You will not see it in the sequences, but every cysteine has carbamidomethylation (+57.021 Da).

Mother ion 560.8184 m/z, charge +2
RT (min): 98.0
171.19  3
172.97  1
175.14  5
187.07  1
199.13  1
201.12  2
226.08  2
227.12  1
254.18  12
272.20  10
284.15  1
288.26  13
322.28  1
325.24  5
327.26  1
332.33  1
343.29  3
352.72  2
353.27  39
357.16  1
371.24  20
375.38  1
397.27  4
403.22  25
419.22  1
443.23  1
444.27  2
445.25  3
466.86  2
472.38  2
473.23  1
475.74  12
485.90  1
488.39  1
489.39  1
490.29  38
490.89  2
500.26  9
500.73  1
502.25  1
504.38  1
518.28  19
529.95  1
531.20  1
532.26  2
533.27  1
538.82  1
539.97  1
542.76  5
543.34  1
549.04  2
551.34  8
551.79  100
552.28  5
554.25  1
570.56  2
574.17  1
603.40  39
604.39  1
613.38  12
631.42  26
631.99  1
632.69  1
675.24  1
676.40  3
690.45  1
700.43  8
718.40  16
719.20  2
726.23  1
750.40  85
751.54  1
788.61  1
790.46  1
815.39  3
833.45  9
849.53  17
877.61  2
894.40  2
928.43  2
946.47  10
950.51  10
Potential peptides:
1. GLTVFISDLR: 99%
Mass error: -5.9 ppm | Share of listed intensity explained: 85% | Cleavages seen: 8 of 9 | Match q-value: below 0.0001 | Protein: AP-2 complex subunit alpha (AB1Y20_018415, A0AB34JRK4) | Location: 5-14 | Organism: Prymnesium parvum | Observed mass: 1119.622 Da
Fragment annotation: 171.19 b2, 175.14 y1, 254.18 b3-H2O, 272.20 b3, 288.26 y2, 343.29 a4, 353.27 b4-H2O, 371.24 b4, 403.22 y3, 472.38 y4-H2O, 475.74 y8 2+, 490.29 y4, 500.26 b5-H2O, 518.28 b5, 551.79 precursor-H2O 2+, 603.40 y5, 604.39 y5 iso1, 613.38 b6-H2O, 631.42 b6, 700.43 b7-H2O, 718.40 b7, 750.40 y6, 751.54 y6 iso1, 815.39 b8-H2O, 833.45 b8, 849.53 y7, 928.43 b9-H2O, 946.47 b9, 950.51 y8

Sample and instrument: The specimen is from Prymnesium parvum. Conditions of this sample: strain: 12B1; material: lyophilized cell pellet; extract: tryptic peptides (urea/SDS lysate). Digestion protease: trypsin. Spectra from Orbitrap Fusion, fragmentation method CID. Low-resolution MS/MS; allow 0.5 m/z on fragment masses.